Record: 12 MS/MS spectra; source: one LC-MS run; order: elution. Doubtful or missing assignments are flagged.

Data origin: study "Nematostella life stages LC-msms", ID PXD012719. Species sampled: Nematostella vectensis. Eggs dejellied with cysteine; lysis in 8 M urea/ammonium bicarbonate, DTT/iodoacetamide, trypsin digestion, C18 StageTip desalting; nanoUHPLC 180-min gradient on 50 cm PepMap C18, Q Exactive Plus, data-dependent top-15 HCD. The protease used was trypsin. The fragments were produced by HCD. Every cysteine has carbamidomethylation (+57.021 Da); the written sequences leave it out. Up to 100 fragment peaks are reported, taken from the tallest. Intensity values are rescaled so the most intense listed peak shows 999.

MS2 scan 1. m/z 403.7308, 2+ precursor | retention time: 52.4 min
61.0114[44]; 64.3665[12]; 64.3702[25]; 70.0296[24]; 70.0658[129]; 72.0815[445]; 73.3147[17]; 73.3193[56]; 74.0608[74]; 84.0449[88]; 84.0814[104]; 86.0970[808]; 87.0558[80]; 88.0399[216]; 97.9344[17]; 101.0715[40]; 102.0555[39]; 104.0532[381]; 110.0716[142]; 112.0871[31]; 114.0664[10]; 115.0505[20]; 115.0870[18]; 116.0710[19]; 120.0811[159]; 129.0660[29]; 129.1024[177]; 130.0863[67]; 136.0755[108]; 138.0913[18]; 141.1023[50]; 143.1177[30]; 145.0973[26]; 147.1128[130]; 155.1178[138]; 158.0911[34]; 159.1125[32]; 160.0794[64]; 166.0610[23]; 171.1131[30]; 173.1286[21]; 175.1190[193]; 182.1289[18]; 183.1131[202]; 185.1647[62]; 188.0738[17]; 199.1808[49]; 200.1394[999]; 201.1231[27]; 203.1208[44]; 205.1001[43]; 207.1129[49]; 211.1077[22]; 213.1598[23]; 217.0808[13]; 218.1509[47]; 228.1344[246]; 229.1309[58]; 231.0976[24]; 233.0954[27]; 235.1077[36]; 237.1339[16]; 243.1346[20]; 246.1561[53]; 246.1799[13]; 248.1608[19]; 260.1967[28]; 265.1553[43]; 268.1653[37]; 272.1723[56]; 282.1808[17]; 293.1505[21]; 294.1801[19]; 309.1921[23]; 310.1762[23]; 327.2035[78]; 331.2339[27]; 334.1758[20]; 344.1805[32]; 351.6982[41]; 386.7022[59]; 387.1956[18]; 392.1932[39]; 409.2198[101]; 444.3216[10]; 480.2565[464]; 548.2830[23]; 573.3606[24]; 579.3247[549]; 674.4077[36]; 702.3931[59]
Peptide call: unknown

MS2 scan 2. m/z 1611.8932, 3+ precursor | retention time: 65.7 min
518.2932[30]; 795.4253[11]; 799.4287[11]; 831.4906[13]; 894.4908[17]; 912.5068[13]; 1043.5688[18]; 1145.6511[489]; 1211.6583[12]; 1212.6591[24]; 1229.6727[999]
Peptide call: no confident match

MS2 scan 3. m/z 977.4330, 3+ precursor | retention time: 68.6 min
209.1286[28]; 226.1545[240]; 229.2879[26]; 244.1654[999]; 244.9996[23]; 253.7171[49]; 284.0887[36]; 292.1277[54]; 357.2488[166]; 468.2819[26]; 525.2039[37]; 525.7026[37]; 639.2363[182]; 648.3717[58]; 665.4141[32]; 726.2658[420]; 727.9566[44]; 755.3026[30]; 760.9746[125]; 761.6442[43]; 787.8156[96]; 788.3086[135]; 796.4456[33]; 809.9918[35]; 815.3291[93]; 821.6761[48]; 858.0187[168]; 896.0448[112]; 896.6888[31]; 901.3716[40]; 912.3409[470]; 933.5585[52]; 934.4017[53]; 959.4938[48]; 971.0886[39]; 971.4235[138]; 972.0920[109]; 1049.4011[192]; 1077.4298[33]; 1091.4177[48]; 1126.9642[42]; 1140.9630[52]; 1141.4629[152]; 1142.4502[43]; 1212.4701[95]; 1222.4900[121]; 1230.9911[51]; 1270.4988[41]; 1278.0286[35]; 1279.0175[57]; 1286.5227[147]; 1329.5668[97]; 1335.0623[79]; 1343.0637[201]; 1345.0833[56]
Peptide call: unknown

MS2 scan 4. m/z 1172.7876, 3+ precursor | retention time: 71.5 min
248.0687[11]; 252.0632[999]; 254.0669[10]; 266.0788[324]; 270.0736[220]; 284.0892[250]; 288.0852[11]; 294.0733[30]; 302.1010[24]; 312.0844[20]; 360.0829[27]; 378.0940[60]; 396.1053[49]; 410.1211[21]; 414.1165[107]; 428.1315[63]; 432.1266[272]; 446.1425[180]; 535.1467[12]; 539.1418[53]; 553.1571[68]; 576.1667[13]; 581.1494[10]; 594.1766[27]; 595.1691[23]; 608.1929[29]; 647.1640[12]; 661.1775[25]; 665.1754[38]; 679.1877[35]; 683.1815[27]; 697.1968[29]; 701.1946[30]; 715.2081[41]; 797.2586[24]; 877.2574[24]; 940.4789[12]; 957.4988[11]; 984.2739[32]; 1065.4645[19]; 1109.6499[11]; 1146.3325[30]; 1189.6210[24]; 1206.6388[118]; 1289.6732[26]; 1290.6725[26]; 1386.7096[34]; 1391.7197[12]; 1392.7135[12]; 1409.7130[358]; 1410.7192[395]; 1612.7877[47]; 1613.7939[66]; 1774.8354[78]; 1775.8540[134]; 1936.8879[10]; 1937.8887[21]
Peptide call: unidentified

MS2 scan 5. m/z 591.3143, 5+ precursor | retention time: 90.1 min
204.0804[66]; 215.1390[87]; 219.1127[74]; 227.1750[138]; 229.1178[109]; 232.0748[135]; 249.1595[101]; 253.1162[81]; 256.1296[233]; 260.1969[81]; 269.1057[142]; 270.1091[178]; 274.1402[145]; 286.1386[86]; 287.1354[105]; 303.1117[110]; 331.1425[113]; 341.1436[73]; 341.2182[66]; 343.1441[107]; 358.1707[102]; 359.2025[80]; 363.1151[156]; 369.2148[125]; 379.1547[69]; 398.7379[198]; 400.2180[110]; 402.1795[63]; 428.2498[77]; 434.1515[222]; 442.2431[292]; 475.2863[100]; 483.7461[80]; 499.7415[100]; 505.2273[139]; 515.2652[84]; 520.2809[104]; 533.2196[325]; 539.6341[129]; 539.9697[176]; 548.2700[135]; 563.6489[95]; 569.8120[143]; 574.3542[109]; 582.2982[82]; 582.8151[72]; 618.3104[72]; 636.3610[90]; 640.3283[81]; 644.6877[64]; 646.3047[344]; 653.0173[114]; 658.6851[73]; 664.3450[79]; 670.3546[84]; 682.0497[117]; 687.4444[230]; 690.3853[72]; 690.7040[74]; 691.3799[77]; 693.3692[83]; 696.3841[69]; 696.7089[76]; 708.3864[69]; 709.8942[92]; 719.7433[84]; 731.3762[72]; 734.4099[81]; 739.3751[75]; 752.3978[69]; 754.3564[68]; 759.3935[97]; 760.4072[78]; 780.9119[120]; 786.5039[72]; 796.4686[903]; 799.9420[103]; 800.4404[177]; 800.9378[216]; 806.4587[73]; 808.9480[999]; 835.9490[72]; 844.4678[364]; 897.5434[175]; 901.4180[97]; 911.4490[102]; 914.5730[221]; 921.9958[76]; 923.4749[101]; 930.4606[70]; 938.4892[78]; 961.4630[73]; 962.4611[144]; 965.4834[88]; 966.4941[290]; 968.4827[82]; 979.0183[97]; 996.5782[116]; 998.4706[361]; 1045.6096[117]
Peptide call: unidentified

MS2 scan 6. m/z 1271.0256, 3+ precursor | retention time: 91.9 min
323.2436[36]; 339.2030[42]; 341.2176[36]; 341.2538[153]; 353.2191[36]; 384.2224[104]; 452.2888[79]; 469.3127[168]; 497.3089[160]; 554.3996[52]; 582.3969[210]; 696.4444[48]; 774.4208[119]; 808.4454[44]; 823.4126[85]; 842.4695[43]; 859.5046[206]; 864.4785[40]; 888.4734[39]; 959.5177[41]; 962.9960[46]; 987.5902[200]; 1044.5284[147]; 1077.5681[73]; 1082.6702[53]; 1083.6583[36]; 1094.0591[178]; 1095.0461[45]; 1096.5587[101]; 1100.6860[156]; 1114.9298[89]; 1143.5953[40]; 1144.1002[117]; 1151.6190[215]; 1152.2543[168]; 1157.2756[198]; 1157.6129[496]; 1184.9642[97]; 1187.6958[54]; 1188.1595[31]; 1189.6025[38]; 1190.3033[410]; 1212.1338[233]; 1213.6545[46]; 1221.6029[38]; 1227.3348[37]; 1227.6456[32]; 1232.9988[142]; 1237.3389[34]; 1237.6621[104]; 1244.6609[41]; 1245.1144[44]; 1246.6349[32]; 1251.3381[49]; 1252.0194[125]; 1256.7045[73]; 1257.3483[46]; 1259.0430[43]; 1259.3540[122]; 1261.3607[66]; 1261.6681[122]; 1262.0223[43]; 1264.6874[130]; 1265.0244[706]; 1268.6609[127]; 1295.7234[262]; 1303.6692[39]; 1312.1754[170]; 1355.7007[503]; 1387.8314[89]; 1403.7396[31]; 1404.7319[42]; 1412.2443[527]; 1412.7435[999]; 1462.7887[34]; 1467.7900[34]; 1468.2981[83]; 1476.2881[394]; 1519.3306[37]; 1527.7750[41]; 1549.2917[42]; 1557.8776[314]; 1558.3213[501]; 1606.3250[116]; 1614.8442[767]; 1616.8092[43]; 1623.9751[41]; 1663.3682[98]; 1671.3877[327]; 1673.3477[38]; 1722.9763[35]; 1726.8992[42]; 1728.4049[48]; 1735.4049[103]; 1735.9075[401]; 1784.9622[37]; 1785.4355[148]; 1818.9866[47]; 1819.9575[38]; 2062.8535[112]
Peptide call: no peptide assigned

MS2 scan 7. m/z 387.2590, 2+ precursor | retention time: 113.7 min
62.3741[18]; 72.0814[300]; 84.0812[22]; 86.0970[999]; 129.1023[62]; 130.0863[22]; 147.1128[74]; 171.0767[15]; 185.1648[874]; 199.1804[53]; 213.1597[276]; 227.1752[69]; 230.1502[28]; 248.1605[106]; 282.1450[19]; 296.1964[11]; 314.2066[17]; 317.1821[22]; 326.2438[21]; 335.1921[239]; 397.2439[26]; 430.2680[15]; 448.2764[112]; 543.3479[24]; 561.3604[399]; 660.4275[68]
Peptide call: LVLLSTK - 95%
Calculated monoisotopic mass: 772.5058 Da
Matched intensity: 98%
Backbone bonds with an ion: 6 of 6
Ion assignments: {"V immonium": 72.0814, "K-NH3 immonium": 84.0812, "L/I immonium": 86.0970, "y1-H2O": 129.1023, "y1-NH3": 130.0863, "y1": 147.1128, "a2": 185.1648, "int LL-CO": 199.1804, "b2": 213.1597, "int LL": 227.1752, "y2-H2O": 230.1502, "y2": 248.1605, "int LLS-H2O": 296.1964, "int LLS": 314.2066, "y3-H2O": 317.1821, "b3": 326.2438, "y3": 335.1921, "y4-H2O": 430.2680, "y4": 448.2764, "y5-H2O": 543.3479, "y5": 561.3604, "y6": 660.4275}

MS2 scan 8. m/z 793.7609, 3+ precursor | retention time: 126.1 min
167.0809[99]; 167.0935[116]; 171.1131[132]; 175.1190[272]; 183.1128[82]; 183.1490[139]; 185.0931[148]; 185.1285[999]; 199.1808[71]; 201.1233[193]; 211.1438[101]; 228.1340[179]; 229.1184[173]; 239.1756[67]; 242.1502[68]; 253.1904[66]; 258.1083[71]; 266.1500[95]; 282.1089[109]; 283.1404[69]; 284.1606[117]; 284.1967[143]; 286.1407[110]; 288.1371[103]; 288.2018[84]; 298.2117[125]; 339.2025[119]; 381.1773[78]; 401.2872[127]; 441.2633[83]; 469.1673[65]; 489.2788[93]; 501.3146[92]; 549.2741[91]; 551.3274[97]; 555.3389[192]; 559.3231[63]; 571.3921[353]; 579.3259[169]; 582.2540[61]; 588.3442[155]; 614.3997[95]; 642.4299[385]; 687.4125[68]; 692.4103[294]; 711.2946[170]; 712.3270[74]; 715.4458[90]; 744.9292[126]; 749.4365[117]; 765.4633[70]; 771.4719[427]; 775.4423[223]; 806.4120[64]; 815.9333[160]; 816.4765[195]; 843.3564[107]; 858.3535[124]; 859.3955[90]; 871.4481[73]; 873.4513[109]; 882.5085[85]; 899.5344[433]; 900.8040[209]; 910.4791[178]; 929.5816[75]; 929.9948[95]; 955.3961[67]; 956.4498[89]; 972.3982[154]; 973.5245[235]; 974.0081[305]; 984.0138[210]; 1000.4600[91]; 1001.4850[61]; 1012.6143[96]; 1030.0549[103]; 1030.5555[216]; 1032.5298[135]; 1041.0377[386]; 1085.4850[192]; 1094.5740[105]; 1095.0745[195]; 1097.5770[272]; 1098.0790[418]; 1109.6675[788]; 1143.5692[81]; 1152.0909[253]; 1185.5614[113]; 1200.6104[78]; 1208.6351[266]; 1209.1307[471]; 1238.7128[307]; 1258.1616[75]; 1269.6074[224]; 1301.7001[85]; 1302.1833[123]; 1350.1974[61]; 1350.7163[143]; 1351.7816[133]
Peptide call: no confident match

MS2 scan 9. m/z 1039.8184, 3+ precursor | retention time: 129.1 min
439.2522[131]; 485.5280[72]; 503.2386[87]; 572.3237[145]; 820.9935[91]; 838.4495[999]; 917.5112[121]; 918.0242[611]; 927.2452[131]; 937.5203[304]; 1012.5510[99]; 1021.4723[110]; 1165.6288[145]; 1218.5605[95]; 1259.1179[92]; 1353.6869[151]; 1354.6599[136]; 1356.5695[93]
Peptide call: no reliable match

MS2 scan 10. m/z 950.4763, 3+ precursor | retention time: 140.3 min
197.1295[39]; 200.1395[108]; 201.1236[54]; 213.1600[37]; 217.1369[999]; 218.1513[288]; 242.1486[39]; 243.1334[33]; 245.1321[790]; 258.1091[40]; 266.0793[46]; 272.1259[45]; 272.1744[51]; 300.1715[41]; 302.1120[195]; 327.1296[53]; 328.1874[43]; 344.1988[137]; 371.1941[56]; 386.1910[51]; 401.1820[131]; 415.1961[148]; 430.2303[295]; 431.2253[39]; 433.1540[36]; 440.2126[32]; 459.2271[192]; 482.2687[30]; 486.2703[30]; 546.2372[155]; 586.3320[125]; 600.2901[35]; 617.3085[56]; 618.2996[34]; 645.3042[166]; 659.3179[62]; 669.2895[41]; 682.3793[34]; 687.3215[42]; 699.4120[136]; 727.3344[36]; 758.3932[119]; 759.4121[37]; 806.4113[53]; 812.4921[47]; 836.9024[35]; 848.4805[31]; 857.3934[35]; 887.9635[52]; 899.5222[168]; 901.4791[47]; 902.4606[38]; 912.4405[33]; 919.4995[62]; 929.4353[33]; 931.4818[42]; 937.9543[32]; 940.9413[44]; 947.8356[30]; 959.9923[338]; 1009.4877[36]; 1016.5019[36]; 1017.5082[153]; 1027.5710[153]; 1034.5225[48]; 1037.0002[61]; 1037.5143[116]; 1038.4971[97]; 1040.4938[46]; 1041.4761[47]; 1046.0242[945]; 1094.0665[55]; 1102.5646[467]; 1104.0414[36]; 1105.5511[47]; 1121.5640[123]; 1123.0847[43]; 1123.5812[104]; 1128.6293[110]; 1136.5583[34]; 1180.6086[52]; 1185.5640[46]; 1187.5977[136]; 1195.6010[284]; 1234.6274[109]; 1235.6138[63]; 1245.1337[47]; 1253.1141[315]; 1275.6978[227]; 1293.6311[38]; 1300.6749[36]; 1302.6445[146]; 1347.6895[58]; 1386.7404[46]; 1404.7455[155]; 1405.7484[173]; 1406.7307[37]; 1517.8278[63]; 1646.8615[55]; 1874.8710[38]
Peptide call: MLVDWLGDGSQELEFTQSILRPDAK selected as M+1 - 90%
Calculated monoisotopic mass: 2847.4113 Da
Matched intensity: 77%
Backbone bonds with an ion: 21 of 24
Ion assignments: {"y2-H2O": 200.1395, "y2-NH3": 201.1236, "int LV": 213.1600, "a2": 217.1369, "y2": 218.1513, "int EL": 243.1334, "b2": 245.1321, "int QE": 258.1091, "int WL-CO": 272.1744, "int WL": 300.1715, "int DW": 302.1120, "int LVD": 328.1874, "b3": 344.1988, "int QEL": 371.1941, "int VDW": 401.1820, "int DWL": 415.1961, "y4": 430.2303, "b4": 459.2271, "int LRPD": 482.2687, "y5": 586.3320, "a5": 617.3085, "b5": 645.3042, "y6-NH3": 682.3793, "y6": 699.4120, "b6": 758.3932, "y13^2": 759.4121, "y7": 812.4921, "y15^2": 887.9635, "y8": 899.5222, "b8-H2O": 912.4405, "y16^2": 931.4818, "y17^2": 959.9923, "y18^2": 1017.5082, "y9": 1027.5710, "y19-H2O^2": 1037.0002, "y19-NH3^2": 1037.5143, "y19^2": 1046.0242, "y20-NH3^2": 1094.0665, "y20^2": 1102.5646, "y10": 1128.6293, "y21^2": 1195.6010, "y22^2": 1253.1141, "y11": 1275.6978, "y23-H2O^2": 1293.6311, "y23^2": 1302.6445, "y12-H2O": 1386.7404, "y12": 1404.7455, "y12+i": 1405.7484, "y13": 1517.8278, "y14": 1646.8615}

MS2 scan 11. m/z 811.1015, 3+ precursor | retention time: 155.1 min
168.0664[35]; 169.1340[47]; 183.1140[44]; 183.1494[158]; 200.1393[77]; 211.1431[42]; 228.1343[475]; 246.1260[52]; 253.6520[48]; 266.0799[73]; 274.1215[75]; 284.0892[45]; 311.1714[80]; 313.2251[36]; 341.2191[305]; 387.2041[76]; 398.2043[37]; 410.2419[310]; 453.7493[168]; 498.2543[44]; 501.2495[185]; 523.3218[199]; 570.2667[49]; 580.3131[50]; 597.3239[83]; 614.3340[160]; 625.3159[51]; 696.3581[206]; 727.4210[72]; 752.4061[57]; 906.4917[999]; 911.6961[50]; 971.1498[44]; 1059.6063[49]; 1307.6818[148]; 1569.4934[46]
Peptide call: no confident match

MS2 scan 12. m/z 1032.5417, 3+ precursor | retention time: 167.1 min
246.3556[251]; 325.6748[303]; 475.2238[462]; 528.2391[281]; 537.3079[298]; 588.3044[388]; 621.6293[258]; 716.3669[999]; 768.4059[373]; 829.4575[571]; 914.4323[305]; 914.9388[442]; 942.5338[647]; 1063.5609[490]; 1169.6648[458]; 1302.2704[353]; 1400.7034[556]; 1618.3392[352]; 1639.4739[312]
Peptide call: none found